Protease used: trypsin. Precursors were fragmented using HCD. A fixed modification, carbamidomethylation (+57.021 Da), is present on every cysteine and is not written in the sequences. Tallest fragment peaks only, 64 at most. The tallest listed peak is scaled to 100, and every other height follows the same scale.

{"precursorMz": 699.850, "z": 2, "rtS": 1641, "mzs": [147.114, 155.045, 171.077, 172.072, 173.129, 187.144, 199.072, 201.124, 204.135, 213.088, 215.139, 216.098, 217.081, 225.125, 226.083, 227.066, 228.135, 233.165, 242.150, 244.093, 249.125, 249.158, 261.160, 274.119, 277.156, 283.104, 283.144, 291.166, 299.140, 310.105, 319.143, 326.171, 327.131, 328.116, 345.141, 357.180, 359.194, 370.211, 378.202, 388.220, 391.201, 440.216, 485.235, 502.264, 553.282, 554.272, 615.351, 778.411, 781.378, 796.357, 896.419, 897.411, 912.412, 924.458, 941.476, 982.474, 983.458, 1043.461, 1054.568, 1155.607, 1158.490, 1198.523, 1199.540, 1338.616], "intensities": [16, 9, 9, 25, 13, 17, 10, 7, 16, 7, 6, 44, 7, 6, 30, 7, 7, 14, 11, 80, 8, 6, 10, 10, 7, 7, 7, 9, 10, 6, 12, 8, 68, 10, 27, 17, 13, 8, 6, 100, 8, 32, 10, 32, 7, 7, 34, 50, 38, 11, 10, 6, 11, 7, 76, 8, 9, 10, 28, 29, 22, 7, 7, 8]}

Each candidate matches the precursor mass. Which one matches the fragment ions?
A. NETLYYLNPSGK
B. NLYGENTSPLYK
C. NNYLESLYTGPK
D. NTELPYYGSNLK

Pick A, NETLYYLNPSGK. b and y ions with a match: 12 for A, 3 for B, 1 for C and 5 for D.

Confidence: 99%
Ion assignments: y_1 +K = 147.114, y_2 +G = 204.135, y_3 +S = 291.166, y_4 +P = 388.220, y_5 +N = 502.264, y_6 +L = 615.351, y_7 +Y = 778.411, y_8 +Y = 941.476, y_9 +L = 1054.568, y_10 +T = 1155.607, b_2 +NE = 244.093, b_3 +T = 345.141, y_4-H2O = 370.211, y_5-NH3 = 485.235, b_2-H2O = 226.083, b_2-NH3 = 227.066, b_3-H2O = 327.131, b_3-NH3 = 328.116, b_4-H2O = 440.216, a_2 = 216.098, internal-TL-CO = 187.144, internal-TL = 215.139, internal-LN = 228.135, internal-LY-CO = 249.158, internal-LY = 277.156, internal-TLY = 378.202, internal-YLN = 391.201